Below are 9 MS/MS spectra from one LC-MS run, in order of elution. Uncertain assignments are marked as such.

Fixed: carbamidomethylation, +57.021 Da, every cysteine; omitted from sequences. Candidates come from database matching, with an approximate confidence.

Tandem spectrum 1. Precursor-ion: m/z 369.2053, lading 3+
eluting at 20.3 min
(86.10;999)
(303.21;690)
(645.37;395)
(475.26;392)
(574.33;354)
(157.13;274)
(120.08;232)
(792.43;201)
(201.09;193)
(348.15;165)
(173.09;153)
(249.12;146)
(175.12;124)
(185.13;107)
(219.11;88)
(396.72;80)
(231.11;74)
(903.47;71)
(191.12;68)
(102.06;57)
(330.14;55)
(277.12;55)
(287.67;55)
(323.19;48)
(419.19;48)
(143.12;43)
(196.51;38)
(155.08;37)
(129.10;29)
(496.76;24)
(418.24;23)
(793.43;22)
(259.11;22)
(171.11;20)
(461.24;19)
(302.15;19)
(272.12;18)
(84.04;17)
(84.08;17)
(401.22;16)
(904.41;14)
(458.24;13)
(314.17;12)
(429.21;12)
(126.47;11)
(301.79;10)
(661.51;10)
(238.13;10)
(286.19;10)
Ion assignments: nothing assigned
Rank 1: unidentified

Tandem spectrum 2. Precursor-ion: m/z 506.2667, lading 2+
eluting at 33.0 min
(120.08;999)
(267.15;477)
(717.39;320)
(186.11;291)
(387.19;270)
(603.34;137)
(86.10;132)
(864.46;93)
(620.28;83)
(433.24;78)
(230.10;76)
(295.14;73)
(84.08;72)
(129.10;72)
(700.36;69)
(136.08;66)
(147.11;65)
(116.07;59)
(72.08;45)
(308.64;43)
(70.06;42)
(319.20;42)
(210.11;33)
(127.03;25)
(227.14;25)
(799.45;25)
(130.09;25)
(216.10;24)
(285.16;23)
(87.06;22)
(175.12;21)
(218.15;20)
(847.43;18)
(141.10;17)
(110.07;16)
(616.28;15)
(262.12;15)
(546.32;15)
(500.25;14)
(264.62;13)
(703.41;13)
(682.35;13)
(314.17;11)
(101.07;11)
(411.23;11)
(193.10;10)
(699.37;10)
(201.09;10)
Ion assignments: imm. V = 72.08; imm. L/I = 86.10; imm. Q = 101.07; imm. F = 120.08; y1 = 175.12; int. QS = 216.10; a2 = 267.15; b2 = 295.14; y6-18 = 699.37; y6-17 = 700.36; y6 = 717.39; y7-17 = 847.43; y7 = 864.46
Rank 1: FFQSVDIR 30%; else anything else 70%

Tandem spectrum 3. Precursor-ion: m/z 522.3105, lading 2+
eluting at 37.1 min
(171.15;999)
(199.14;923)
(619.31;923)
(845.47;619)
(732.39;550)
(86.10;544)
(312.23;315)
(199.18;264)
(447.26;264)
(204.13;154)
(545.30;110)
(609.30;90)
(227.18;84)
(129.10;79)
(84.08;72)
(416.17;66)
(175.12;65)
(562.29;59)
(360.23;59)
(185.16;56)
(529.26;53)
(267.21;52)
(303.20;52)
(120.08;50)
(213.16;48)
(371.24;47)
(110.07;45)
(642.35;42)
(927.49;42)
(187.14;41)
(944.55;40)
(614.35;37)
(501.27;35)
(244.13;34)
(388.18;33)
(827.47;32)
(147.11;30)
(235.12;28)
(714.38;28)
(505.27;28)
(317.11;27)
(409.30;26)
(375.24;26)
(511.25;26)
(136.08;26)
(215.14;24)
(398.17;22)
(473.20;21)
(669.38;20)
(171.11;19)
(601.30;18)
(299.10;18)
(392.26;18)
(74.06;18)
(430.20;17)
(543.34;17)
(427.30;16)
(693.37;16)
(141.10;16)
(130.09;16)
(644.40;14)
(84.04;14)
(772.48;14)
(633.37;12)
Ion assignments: nothing assigned
Rank 1: unknown

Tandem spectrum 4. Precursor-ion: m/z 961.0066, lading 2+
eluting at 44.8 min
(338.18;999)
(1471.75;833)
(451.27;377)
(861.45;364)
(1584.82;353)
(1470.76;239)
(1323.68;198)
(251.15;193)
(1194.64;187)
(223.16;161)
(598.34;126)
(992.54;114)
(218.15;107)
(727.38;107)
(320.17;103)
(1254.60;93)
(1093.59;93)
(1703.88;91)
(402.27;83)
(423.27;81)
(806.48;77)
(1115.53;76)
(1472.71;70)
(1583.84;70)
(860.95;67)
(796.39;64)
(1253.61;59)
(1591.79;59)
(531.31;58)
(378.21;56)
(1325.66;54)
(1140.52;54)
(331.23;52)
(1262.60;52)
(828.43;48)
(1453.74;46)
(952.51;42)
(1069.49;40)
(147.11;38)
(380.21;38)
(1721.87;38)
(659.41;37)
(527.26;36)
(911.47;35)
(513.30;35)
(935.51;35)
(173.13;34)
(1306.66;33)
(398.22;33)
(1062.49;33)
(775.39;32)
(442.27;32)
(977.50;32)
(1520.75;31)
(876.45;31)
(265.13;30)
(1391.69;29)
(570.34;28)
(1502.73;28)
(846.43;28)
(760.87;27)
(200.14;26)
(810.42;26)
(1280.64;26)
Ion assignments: nothing assigned
Rank 1: not identified

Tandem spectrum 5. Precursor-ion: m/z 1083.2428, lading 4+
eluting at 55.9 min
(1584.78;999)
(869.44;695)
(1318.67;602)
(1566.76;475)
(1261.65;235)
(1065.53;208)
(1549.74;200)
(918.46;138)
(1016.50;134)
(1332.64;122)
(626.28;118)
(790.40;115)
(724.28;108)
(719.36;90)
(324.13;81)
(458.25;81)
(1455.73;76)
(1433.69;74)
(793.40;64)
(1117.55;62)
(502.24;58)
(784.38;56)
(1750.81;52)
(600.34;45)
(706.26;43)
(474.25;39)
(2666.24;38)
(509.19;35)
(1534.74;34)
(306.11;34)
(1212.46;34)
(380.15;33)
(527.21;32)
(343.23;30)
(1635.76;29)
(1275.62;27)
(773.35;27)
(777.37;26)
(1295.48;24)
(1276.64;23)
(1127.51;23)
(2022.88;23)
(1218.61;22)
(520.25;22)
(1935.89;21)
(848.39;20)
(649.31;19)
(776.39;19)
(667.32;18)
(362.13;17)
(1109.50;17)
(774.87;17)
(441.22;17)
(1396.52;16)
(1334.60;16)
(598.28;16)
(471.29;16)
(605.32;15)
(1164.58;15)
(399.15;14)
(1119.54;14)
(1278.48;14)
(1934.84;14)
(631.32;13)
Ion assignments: nothing assigned
Rank 1: unassigned

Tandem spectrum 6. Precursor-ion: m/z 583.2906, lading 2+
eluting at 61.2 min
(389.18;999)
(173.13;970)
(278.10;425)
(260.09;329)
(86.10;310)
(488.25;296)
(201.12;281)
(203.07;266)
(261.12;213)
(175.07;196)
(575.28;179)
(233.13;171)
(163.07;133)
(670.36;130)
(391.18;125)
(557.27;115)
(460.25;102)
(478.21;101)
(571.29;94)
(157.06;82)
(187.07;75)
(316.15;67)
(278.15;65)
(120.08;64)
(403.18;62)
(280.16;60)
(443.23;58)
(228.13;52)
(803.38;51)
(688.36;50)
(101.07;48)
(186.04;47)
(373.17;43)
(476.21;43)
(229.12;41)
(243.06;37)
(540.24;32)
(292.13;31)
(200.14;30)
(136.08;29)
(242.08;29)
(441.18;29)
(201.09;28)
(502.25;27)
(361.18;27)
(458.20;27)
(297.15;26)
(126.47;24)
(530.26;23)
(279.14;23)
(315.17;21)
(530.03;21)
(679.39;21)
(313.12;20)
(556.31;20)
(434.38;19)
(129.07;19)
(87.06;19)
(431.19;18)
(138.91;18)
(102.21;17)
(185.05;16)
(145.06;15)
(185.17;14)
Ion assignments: nothing assigned
Rank 1: unassigned

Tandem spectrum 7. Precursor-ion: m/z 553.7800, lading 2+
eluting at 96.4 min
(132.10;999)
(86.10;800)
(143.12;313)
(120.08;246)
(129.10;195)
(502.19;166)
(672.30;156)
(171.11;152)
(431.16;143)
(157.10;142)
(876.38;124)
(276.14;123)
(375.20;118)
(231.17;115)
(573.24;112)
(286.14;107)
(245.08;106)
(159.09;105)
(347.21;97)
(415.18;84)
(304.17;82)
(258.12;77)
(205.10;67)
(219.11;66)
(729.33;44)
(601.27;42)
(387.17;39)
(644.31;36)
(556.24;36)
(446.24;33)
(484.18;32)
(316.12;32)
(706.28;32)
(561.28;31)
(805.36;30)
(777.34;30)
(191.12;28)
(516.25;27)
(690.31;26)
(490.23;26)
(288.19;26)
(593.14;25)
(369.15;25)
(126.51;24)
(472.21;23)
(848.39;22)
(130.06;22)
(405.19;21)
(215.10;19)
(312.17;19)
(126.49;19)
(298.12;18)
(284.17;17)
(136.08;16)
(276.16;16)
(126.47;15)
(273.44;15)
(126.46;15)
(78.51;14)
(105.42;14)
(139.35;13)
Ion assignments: nothing assigned
Rank 1: unassigned

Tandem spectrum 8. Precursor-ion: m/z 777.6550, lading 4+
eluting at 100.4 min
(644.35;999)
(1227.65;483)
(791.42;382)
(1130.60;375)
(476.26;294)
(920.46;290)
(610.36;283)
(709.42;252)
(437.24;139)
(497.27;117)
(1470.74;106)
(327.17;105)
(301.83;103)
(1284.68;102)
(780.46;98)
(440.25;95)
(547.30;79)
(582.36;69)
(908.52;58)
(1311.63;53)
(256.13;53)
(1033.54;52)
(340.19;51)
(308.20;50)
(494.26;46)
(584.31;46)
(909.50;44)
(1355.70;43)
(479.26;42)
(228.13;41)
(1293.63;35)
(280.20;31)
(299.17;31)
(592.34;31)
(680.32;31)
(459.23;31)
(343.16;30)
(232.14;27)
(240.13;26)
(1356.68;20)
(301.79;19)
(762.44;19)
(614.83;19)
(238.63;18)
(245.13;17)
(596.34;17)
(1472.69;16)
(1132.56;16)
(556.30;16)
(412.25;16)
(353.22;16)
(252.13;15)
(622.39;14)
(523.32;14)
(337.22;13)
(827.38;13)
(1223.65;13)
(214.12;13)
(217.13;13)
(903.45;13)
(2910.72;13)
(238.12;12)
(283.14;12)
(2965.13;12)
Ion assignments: nothing assigned
Rank 1: no peptide assigned
Several fragments fit a peptide of similar m/z: SPAALGIVAQSSNGGVNIDAGPPIEFPAPFGR, 4+, precursor 777.41. Ions: y2 = 232.14; b3 = 256.13; b4 = 327.17; b5 = 440.25; y4 = 476.26; b6 = 497.27; y5 = 547.30; b7 = 610.36; y6 = 644.35; b8 = 709.42; b9 = 780.46; y7 = 791.42; b10 = 908.52; y8 = 920.46; y9 = 1033.54; y10 = 1130.60; y11 = 1227.65; y12 = 1284.68; y14 = 1470.74

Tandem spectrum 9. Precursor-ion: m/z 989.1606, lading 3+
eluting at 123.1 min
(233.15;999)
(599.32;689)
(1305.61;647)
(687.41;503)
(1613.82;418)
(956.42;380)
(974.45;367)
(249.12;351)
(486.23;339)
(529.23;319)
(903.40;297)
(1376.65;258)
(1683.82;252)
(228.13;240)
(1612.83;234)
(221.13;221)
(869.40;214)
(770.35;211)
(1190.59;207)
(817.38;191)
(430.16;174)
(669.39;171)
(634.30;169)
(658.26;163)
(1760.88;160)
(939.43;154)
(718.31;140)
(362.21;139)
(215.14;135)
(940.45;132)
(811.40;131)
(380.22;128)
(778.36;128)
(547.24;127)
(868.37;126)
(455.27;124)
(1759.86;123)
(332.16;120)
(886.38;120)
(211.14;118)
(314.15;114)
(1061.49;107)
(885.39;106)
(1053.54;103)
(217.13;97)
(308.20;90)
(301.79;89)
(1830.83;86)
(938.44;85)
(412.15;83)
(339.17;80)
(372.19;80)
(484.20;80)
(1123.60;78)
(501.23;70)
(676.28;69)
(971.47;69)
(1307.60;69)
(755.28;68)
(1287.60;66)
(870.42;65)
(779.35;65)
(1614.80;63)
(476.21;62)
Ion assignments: nothing assigned
Rank 1: no confident match

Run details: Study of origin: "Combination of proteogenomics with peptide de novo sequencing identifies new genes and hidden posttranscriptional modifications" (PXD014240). The material is from Sordaria macrospora. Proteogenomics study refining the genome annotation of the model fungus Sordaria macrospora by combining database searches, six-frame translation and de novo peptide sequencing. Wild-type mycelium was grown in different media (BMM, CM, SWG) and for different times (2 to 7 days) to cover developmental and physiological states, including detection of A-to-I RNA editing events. Experimental condition: strain: R19027 (wild type); genotype: wild type; genome: PRJNA391581; material: mycelium; time: 7 days; medium: BMM liquid medium; method: trypsin digestion, pH 8. The peptides come from proteins digested with trypsin.